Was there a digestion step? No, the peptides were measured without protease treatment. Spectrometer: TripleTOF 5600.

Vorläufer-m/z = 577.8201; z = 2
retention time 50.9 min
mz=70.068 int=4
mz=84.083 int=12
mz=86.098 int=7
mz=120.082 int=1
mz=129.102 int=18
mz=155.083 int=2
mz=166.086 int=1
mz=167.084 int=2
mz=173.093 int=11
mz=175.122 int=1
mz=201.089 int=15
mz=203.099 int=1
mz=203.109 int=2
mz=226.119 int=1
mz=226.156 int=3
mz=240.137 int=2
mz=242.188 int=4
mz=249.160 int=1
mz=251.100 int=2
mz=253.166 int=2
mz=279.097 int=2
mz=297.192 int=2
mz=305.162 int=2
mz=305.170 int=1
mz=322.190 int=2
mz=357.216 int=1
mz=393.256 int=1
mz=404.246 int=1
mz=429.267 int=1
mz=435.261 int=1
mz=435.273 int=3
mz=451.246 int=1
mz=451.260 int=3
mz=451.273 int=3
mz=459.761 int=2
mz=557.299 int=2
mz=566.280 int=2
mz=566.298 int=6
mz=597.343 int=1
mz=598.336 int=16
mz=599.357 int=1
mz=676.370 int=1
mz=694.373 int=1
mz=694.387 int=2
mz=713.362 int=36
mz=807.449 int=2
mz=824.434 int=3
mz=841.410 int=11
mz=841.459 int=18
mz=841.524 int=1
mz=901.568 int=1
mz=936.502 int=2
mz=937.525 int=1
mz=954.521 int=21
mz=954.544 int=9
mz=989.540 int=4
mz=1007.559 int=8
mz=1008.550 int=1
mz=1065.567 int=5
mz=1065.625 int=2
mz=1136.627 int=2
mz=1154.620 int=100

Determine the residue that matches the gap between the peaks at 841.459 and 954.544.
With a residue mass of 113.084, leucine or isoleucine (L/I) matches the gap of 113.085.

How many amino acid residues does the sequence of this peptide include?
The peptide is 9 residues long.

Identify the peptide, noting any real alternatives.
AELKDYLRF
Estimated probability: 0.99
Other contenders: -

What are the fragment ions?
86.098: Imm-L/I, 120.082: Imm-F, 166.086: y1, 173.093: a2, 201.089: b2, 305.162: y2-17, 322.190: y2, 357.216: internal LKD, 435.273: y3, 557.299: b5, 598.336: y4, 713.362: y5, 824.434: y6-17, 841.459: y6, 937.525: y7-17, 954.544: y7, 989.540: b8, 1065.567: y8-18, 1154.620: parent

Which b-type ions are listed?
b2, b5 and b8.

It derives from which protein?
Sestrin-2 (SESN2, P58004), residues 10 to 18.